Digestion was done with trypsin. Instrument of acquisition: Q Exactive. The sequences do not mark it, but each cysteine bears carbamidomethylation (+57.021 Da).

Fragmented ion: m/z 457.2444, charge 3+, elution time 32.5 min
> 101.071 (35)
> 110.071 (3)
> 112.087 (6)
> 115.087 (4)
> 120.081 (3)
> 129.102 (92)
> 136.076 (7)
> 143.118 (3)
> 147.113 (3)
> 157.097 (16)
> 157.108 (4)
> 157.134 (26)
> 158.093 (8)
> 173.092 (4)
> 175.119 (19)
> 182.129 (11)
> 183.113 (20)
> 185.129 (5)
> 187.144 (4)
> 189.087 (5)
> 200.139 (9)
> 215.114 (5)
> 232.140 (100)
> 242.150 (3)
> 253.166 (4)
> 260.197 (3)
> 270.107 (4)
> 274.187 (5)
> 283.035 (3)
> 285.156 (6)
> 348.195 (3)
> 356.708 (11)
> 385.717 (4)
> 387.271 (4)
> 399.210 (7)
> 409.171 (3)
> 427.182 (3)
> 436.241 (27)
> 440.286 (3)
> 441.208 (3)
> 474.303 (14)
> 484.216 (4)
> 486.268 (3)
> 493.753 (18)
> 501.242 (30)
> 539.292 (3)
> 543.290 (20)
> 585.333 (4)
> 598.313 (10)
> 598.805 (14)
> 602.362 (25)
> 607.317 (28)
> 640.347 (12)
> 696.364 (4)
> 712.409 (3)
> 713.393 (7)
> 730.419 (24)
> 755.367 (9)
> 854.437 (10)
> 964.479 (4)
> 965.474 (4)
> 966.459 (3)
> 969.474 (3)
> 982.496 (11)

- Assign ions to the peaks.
  immonium Q: 101.071
immonium R-NH3: 112.087
a2: 129.102
b2: 157.097
y1-H2O: 157.108
y1-NH3: 158.093
y1: 175.119
y2-NH3: 215.114
y2: 232.140
PGD internal: 270.107
b3: 285.156
y7^2: 385.717
y8^2: 436.241
y5-NH3: 484.216
DTLR internal: 486.268
y9^2: 493.753
y5: 501.242
y10^2: 543.290
b12^2: 598.313
y11-NH3^2: 598.805
y11^2: 607.317
y9-NH3: 969.474

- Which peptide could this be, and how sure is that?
    GVQVDTLRPGDGR, 0.99

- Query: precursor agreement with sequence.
  Since the calculated m/z is 457.2443, the error works out to +0.3 ppm.

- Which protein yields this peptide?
  peptidylprolyl isomerase (LOC115572251, A0A671TUY9), residues 2 to 14.

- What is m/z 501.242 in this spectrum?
  The ion y5 gives the peak at m/z 501.242; it corresponds to the last 5 residues (PGDGR), charge 1+.